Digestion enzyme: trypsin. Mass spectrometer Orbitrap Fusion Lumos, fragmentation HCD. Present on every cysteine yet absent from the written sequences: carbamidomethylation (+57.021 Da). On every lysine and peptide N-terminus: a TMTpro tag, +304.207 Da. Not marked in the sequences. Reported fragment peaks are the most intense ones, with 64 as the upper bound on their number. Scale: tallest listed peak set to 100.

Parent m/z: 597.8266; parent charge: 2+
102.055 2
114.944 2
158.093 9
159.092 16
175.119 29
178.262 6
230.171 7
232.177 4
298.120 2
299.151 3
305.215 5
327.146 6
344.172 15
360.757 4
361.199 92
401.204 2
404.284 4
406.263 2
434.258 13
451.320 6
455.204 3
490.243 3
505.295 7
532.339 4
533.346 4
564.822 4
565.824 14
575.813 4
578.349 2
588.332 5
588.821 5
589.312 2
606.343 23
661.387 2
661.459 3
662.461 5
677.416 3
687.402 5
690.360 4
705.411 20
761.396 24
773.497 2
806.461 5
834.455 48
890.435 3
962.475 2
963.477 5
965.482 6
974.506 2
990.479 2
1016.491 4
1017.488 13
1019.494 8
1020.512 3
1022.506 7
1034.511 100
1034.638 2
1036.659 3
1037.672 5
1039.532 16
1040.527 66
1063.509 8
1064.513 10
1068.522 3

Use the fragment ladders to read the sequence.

Given a precursor m/z of 597.8266 and a charge of 2+, the neutral mass equals 1193.639 Da.

y series, C-terminal end first, starting from the mass of water plus a proton (19.018):
y1 175.119: +156.101 = R
y2 361.199: +186.080 = W
y3 490.243: +129.044 = E
y4 589.312: +99.069 = V
y5 690.360: +101.048 = T
y6 761.396: +71.036 = A
The last y ion falls 433.25 short of MH+, which corresponds to E with the terminal +304.21

The b ions, taken from the N-terminus, build up from a proton (1.007):
b1 434.258: +433.251 = E with the terminal +304.21
b2 505.295: +71.037 = A
b3 606.343: +101.048 = T
b4 705.411: +99.068 = V
b5 834.455: +129.044 = E
From the last b ion up to MH+ less water: 342.18 = possibly R + W

Peptide match EATVEWR; calc. mass 1193.637 Da.

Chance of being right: 99%
Ions assigned:
102.055 Imm-E
158.093 y1-NH3
159.092 Imm-W
175.119 y1
305.215 whole tag
344.172 y2-NH3
361.199 y2
401.204 int. ATVE
406.263 a1
434.258 b1
490.243 y3
505.295 b2
578.349 a3
588.332 b3-H2O
588.821 precursor-H2O++
589.312 y4
606.343 b3
677.416 a4
687.402 b4-H2O
690.360 y5
705.411 b4
761.396 y6
806.461 a5
834.455 b5